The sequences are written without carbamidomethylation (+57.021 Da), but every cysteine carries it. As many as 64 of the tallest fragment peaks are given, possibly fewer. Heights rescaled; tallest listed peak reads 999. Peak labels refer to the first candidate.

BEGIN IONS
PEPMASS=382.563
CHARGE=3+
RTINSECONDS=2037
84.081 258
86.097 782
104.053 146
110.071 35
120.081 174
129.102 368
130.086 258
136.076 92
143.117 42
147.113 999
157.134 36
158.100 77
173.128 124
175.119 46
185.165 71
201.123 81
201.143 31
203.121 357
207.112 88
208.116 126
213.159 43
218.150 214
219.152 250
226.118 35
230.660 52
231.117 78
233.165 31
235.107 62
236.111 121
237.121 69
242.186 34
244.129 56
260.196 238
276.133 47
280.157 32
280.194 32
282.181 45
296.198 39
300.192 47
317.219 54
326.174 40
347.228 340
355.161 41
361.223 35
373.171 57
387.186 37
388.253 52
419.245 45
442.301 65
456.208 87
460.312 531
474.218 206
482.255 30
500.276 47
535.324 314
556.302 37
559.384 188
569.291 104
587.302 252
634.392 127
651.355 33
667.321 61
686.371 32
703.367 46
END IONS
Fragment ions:
m/z 147.113: y1
m/z 86.097: imm. L/I
m/z 460.312: y4
m/z 129.102: y1-H2O
m/z 347.228: y3
m/z 130.086: y1-NH3
m/z 84.081: imm. K-NH3
m/z 587.302: b5
m/z 260.196: y2
m/z 474.218: b4
m/z 559.384: y5
m/z 173.128: int LS-CO
m/z 569.291: b5-H2O
m/z 456.208: b4-H2O
m/z 201.123: int LS
m/z 185.165: int LV-CO
m/z 442.301: y4-H2O
m/z 373.171: b3
m/z 244.129: b2
m/z 230.660: y4^2
m/z 300.192: int VLS
m/z 282.181: int VLS-H2O
m/z 213.159: int LV
m/z 355.161: b3-H2O
m/z 226.118: b2-H2O
m/z 242.186: y2-H2O
m/z 686.371: b6
m/z 280.194: y5^2
Top candidate: DKETLVLSLK
Match probability: 99%
Molecular formula: C51H92N12O17 | Calculated monoisotopic mass: 1144.6703 Da | Intensity explained: 63% | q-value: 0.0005 | Protein match: Myosin heavy chain, non-muscle (PSYICH_LOCUS2261, A0A9P0CKH4) | Protein positions: 1489-1498 | Species: Psylliodes chrysocephalus | Precursor neutral mass: 1144.667 Da | Residues whose order the peaks leave open: D1-K2

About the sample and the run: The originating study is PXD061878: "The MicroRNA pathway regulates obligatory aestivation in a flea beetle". The material is from Psylliodes chrysocephalus. Sample conditions: material: whole body, adult females (pool of 4). Digestion of the proteins employed trypsin. Data were collected with HCD fragmentation on Q Exactive.